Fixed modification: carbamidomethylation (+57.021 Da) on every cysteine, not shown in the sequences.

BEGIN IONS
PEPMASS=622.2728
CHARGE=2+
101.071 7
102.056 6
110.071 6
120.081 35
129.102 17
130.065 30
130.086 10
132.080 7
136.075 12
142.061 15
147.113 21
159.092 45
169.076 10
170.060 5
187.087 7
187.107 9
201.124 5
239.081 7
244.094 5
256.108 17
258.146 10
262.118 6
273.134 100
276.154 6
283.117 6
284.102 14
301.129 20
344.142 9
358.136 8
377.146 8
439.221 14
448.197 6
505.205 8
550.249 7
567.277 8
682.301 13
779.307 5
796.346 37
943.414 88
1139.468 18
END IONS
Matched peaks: [(147.113, "y1 +K"), (276.154, "y2 +E"), (439.221, "y3 +Y"), (567.277, "y4 +Q"), (682.301, "y5 +D"), (796.346, "y6 +N"), (943.414, "y7 +F"), (301.129, "b2 +NW"), (448.197, "b3 +F"), (129.102, "y1-H2O"), (130.086, "y1-NH3"), (258.146, "y2-H2O"), (550.249, "y4-NH3"), (283.117, "b2-H2O"), (284.102, "b2-NH3"), (273.134, "a2"), (244.094, "internal DQ"), (262.118, "internal FN"), (358.136, "internal NDQ"), (377.146, "internal FND"), (505.205, "internal FNDQ"), (101.071, "immonium Q"), (102.056, "immonium E"), (120.081, "immonium F"), (136.075, "immonium Y"), (159.092, "immonium W")]
Top hit: NWFNDQYEK (high)
Formula: C57H74N14O18 | Theoretical neutral mass: 1242.5306 Da | Mass error: +0.4 ppm | Bond coverage: 7 of 8 | Protein match: Apolipoprotein C-I (apoc1, E9QDI1) | Location: 67-75 | Measured neutral mass: 1242.531 Da

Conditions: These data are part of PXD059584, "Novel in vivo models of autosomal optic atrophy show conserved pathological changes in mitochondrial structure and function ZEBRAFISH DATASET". Species sampled: Danio rerio. The sample: material: larval heads. Proteins were digested with trypsin. MS instrument: Q Exactive. Processing: isotope clusters collapsed and converted to charge 1; other peaks left as measured.